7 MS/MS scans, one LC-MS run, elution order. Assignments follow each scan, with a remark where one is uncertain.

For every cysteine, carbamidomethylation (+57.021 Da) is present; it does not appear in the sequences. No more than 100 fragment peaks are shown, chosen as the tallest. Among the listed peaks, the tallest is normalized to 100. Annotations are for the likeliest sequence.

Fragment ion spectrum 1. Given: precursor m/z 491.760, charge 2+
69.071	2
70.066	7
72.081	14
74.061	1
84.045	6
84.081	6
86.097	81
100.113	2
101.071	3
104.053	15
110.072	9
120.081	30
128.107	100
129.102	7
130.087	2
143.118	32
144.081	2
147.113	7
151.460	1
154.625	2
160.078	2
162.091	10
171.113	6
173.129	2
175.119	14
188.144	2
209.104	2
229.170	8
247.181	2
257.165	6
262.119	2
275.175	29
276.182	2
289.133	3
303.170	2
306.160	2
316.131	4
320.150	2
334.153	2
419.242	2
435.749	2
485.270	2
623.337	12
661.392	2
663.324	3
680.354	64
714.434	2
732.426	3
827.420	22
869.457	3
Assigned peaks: 175.119 -> y1, 306.160 -> y2, 419.242 -> y3, 623.337 -> y5, 680.354 -> y6, 827.420 -> y7, 303.170 -> b2, 289.133 -> y2-NH3, 663.324 -> y6-NH3, 128.107 -> a1, 275.175 -> a2, 262.119 -> internal FGG, 86.097 -> Imm-L/I, 104.053 -> Imm-M, 120.081 -> Imm-F
Top candidate: (+42.01)-IFGGFLMR
Estimated probability: 99%
Protein match: Acyl-coenzyme A thioesterase 9, mitochondrial (ACOT9, Q9Y305)

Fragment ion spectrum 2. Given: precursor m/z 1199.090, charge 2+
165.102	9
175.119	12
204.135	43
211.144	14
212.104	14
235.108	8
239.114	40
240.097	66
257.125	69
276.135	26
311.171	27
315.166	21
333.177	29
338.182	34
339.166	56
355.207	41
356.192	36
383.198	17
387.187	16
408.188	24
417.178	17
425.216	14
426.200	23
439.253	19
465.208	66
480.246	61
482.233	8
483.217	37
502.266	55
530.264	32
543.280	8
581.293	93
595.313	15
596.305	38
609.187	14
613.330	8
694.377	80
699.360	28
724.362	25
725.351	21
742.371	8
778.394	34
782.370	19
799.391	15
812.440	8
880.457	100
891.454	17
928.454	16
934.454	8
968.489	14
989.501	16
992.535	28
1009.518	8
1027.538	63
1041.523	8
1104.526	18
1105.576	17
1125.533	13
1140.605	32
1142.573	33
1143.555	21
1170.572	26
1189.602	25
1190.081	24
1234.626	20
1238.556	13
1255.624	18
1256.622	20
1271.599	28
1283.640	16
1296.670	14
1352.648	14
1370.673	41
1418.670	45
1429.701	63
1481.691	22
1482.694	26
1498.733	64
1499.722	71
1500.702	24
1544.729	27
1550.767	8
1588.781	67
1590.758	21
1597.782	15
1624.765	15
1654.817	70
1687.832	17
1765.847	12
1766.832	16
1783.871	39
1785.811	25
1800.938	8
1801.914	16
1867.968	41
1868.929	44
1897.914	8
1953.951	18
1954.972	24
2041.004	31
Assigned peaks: 204.135 -> y2, 333.177 -> y3, 480.246 -> y4, 581.293 -> y5, 694.377 -> y6, 880.457 -> y7, 1027.538 -> y8, 1140.605 -> y9, 1255.624 -> y10, 1370.673 -> y11, 1498.733 -> y12, 1597.782 -> y13, 1654.817 -> y14, 1783.871 -> y15, 1953.951 -> y17, 2041.004 -> y18, 257.125 -> b2, 356.192 -> b3, 613.330 -> b6, 742.371 -> b7, 799.391 -> b8, 315.166 -> y3-H2O, 1009.518 -> y8-H2O, 1481.691 -> y12-NH3, 1765.847 -> y15-H2O, 1766.832 -> y15-NH3, 968.489 -> y17-H2O++, 239.114 -> b2-H2O, 240.097 -> b2-NH3, 338.182 -> b3-H2O, 339.166 -> b3-NH3, 425.216 -> b4-H2O, 426.200 -> b4-NH3, 482.233 -> b5-H2O, 483.217 -> b5-NH3, 595.313 -> b6-H2O, 596.305 -> b6-NH3, 724.362 -> b7-H2O, 725.351 -> b7-NH3, 782.370 -> b8-NH3, 1238.556 -> b12-H2O, 1352.648 -> b13-NH3, 1499.722 -> b14-NH3, 1189.602 -> precursor-H2O++, 1190.081 -> precursor-NH3++, 387.187 -> internal SGLE, 1256.622 -> y10 iso1, 1482.694 -> y12-NH3 iso1
Top candidate: QQVSGLEGVQDDLFWLTFEGK at M+1
Estimated probability: 90%
Protein match: Ubiquitin-like protein ISG15 (ISG15, P05161)

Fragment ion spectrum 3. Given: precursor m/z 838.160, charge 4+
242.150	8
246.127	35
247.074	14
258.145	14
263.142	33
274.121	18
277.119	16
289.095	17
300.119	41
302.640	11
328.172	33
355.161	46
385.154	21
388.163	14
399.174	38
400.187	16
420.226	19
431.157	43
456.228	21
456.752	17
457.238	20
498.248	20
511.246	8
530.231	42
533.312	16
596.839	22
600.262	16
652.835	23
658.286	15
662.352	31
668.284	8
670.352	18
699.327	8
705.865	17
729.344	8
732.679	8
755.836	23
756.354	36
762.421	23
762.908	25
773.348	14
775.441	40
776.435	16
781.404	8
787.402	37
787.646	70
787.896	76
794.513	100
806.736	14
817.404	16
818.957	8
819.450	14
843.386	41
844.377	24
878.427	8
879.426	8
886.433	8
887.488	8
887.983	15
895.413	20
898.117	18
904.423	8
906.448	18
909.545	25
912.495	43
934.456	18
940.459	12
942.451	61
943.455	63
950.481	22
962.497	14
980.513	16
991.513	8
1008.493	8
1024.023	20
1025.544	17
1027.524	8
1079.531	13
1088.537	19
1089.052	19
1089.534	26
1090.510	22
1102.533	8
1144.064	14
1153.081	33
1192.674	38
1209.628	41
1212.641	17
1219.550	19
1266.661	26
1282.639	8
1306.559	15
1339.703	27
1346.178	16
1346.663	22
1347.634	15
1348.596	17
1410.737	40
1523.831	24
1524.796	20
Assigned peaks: 420.226 -> y3, 533.312 -> y4, 662.352 -> y5, 775.441 -> y6, 912.495 -> y7, 456.752 -> y7++, 1339.703 -> y12, 670.352 -> y12++, 1410.737 -> y13, 705.865 -> y13++, 1523.831 -> y14, 762.421 -> y14++, 818.957 -> y15++, 887.488 -> y16++, 980.513 -> y18++, 1024.023 -> y19++, 1088.537 -> y20++, 1153.081 -> y21++, 1209.628 -> y22++, 806.736 -> y22+++, 1346.178 -> y24++, 940.459 -> y25+++, 787.402 -> y28++++, 300.119 -> b3, 431.157 -> b4, 530.231 -> b5, 658.286 -> b6, 1079.531 -> y20-H2O++, 1144.064 -> y21-H2O++, 242.150 -> internal IAG, 388.163 -> internal VQC, 456.228 -> internal PMVQ, 729.344 -> internal PMVQCI, 787.646 -> y28++++ iso1, 787.896 -> y28++++ iso2, 887.983 -> y16++ iso1
Top candidate: SDPMVQCIIEESGEHIIAGAGELHLEICLK at M+1
Estimated probability: 90%
Protein match: Elongation factor 2 (EEF2, P13639)

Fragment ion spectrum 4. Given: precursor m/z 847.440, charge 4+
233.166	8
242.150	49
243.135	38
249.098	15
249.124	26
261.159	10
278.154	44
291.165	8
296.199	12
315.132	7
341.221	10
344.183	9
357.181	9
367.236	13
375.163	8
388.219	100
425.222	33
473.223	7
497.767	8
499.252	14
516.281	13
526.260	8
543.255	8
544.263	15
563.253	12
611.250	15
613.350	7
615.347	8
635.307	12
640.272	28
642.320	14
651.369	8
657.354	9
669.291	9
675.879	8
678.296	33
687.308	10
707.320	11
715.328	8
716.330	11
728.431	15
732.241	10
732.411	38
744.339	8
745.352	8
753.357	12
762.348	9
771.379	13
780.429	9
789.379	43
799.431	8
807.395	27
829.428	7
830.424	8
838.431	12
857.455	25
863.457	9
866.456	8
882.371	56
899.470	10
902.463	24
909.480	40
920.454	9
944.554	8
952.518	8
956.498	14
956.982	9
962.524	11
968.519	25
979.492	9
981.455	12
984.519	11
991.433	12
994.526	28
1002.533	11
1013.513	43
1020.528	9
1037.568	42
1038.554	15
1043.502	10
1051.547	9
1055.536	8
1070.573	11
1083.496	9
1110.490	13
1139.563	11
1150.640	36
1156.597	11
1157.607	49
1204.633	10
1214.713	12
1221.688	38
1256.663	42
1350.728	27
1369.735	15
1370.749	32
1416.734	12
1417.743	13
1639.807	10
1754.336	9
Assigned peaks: 291.165 -> y3, 388.219 -> y4, 516.281 -> y5, 615.347 -> y6, 728.431 -> y7, 994.526 -> y9, 497.767 -> y9++, 1157.607 -> y10, 1256.663 -> y11, 1369.735 -> y12, 799.431 -> y14++, 863.457 -> y15++, 956.498 -> y17++, 1013.513 -> y18++, 249.124 -> b2, 635.307 -> b6, 807.395 -> b8, 499.252 -> y5-NH3, 1139.563 -> y10-H2O, 375.163 -> b4-H2O, 789.379 -> b8-H2O, 902.463 -> b9-H2O, 278.154 -> a3, 315.132 -> internal DAQ, 341.221 -> internal LVQ, 543.255 -> internal YHEL, 544.263 -> internal YHEL iso1, 1370.749 -> y12 iso1
Top candidate: FTGSELATLVNNLNDAQDIIVYHELVQPSGK at M+1
Estimated probability: 80%
Alternatives: FTGSELATLVN(+0.98)NLNDAQDIIVYHELVQPSGK (5%)
Protein match: Very low-density lipoprotein receptor (VLDLR, P98155)

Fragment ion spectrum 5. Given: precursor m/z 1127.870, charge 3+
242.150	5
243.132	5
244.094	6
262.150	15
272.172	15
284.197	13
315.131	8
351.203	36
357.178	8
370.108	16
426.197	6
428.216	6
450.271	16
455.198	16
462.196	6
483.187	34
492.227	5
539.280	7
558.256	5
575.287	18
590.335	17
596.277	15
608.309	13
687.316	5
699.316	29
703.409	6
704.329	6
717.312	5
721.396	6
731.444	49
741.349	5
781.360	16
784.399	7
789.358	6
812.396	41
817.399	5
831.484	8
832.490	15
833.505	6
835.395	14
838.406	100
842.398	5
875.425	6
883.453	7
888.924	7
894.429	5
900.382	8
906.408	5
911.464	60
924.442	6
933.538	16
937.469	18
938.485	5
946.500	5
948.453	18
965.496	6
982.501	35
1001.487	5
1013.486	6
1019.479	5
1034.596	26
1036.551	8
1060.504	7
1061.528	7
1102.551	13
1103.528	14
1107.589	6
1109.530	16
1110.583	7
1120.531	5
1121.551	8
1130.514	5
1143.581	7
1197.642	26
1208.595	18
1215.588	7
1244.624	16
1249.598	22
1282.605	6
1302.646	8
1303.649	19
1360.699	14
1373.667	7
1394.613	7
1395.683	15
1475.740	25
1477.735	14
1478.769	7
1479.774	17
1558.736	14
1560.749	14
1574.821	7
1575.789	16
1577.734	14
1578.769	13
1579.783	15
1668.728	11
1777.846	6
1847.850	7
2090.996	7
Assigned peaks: 351.203 -> y3, 450.271 -> y4, 731.444 -> y7, 832.490 -> y8, 933.538 -> y9, 1034.596 -> y10, 1197.642 -> y11, 1360.699 -> y12, 1475.740 -> y13, 1574.821 -> y14, 1282.605 -> y24++, 357.178 -> b3, 428.216 -> b4, 575.287 -> b5, 817.399 -> b7, 948.453 -> b8, 1019.479 -> b9, 1120.531 -> b10, 590.335 -> y11-H2O++, 1208.595 -> y23-NH3++, 558.256 -> b5-NH3, 1001.487 -> b9-H2O, 1103.528 -> b10-NH3, 1121.551 -> precursor-H2O+++, 242.150 -> internal AAV, 284.197 -> internal ALV, 315.131 -> internal NEA, 462.196 -> internal NEAF
Top candidate: INEAFIEMATTEDAQAAVDYYTTTPALVFGK at M+1
Estimated probability: 55%
Alternatives: INEAFIEMATTEDAQ(+0.98)AAVDYYTTTPALVFGK (35%)
Protein match: Matrin-3 (MATR3, P43243)

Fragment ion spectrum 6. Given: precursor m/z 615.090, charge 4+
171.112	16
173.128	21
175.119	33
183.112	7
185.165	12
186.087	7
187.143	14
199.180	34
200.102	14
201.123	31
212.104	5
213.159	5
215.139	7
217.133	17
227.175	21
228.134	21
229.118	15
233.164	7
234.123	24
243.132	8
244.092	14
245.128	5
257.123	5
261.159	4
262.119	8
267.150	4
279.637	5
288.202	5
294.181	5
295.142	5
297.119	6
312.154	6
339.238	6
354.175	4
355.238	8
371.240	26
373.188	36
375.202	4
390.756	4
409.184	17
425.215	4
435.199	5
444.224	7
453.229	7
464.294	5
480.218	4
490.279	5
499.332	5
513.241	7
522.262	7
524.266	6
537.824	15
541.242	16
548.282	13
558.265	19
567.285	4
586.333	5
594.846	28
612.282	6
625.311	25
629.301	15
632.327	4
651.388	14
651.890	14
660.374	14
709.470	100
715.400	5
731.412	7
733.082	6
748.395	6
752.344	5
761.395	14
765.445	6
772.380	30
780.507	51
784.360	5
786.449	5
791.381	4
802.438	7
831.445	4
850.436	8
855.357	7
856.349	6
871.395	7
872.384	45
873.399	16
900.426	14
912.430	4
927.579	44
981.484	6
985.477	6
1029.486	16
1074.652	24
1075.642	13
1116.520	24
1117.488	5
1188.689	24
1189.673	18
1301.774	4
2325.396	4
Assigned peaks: 175.119 -> y1, 371.240 -> y3, 499.332 -> y4, 709.470 -> y6, 355.238 -> y6++, 780.507 -> y7, 390.756 -> y7++, 927.579 -> y8, 464.294 -> y8++, 1074.652 -> y9, 537.824 -> y9++, 1188.689 -> y10, 594.846 -> y10++, 1301.774 -> y11, 651.388 -> y11++, 765.445 -> y13++, 171.112 -> b2, 586.333 -> y10-NH3++, 257.123 -> internal ANA, 339.238 -> internal PLK, 373.188 -> internal PFQ, 375.202 -> internal INF, 409.184 -> internal NFF, 444.224 -> internal PFQA, 558.265 -> internal PFQAN, 629.301 -> internal PFQANA, 651.890 -> y11++ iso1
Top candidate: GLPFQANAQDIINFFAPLKPVR at M+1
Estimated probability: 30%
Alternatives: GLPFQAN(+0.98)AQDIINFFAPLKPVR (25%); GLPFQANAQ(+0.98)DIINFFAPLKPVR (15%); GLPFQ(+0.98)ANAQDIINFFAPLKPVR (15%)
Protein match: G-rich sequence factor 1 (GRSF1, Q12849)

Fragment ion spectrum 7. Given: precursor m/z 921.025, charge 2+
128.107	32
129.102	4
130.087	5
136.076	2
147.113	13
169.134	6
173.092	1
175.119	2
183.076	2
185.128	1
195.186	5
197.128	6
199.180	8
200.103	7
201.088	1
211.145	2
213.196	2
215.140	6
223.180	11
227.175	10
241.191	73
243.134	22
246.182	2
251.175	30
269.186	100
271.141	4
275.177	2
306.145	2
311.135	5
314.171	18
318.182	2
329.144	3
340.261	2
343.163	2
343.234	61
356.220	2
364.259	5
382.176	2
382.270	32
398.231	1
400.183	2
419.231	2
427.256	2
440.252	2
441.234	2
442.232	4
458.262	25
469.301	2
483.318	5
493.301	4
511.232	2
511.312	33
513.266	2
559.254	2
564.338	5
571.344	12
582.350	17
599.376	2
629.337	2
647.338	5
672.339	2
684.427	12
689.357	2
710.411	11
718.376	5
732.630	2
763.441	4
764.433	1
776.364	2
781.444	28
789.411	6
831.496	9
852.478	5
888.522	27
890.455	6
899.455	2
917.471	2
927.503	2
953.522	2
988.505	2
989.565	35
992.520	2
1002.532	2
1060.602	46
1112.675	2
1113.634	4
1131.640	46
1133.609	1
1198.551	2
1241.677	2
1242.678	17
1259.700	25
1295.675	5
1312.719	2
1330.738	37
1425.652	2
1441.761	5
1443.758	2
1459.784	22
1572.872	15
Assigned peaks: 147.113 -> y1, 246.182 -> y2, 343.234 -> y3, 458.262 -> y4, 571.344 -> y5, 684.427 -> y6, 831.496 -> y7, 888.522 -> y8, 989.565 -> y9, 1060.602 -> y10, 1131.640 -> y11, 1259.700 -> y12, 1330.738 -> y13, 1459.784 -> y14, 1572.872 -> y15, 269.186 -> b2, 382.270 -> b3, 511.312 -> b4, 582.350 -> b5, 710.411 -> b6, 781.444 -> b7, 852.478 -> b8, 953.522 -> b9, 129.102 -> y1-H2O, 130.087 -> y1-NH3, 440.252 -> y4-H2O, 441.234 -> y4-NH3, 1113.634 -> y11-H2O, 1242.678 -> y12-NH3, 1312.719 -> y13-H2O, 1441.761 -> y14-H2O, 251.175 -> b2-H2O, 364.259 -> b3-H2O, 493.301 -> b4-H2O, 564.338 -> b5-H2O, 763.441 -> b7-H2O, 128.107 -> a1, 241.191 -> a2, 483.318 -> a4, 169.134 -> internal PV-CO, 173.092 -> internal AT, 183.076 -> internal EA-H2O, 197.128 -> internal PV, 199.180 -> internal LL-CO, 200.103 -> internal AQ, 201.088 -> internal EA, 215.140 -> internal LE-CO, 227.175 -> internal LL, 243.134 -> internal LE, 271.141 -> internal AQA, 306.145 -> internal TGF, 311.135 -> internal EAQ-H2O, 314.171 -> internal LEA, 318.182 -> internal GFL, 329.144 -> internal EAQ, 356.220 -> internal LLE, 400.183 -> internal EAQA, 419.231 -> internal TGFL, 427.256 -> internal LLEA, 442.232 -> internal LEAQ
Top candidate: (+42.01)-LLLEAQAATGFLLDPVK
Estimated probability: 99%
Protein match: Plectin (PLEC, Q15149)

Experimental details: Sample: Homo sapiens. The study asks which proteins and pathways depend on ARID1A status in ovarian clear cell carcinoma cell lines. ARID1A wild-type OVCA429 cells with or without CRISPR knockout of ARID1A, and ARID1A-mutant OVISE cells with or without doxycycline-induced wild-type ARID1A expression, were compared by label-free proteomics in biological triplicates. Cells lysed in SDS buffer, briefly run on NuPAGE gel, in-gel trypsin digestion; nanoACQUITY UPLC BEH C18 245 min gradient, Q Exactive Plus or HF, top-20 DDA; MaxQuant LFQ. Sample conditions: strain: OVISE; material: cultured cells; genotype: ARID1A mutant with tet-inducible wild-type ARID1A; treatment: doxycycline (ARID1A induction); dose: 1 µg/ml; time: 96 h; medium: RPMI 1640 with 10% fetal calf serum. Cleaved with trypsin. Note that fragmentation was by HCD.